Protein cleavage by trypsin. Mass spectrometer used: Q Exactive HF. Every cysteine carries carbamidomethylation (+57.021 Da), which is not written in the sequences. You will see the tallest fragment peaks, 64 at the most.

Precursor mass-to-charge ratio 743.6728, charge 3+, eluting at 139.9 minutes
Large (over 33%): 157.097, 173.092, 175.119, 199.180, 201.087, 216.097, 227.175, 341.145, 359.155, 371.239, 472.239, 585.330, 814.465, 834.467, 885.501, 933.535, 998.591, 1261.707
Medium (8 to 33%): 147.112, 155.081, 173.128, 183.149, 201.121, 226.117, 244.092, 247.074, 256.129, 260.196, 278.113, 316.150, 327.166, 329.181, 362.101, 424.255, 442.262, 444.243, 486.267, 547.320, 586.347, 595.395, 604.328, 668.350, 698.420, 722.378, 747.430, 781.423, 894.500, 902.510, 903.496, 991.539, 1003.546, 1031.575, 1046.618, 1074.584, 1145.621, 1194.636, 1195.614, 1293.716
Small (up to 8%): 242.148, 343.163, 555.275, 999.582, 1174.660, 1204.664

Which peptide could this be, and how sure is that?
AEMDDMNEVYHLLYNMLK
Estimated probability: 99%

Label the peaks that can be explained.
y1	147.112
a2	173.092
b2	201.087
y2	260.196
y5	668.350
y6	781.423
y7	894.500
y8	1031.575
y9	1194.636
y10	1293.716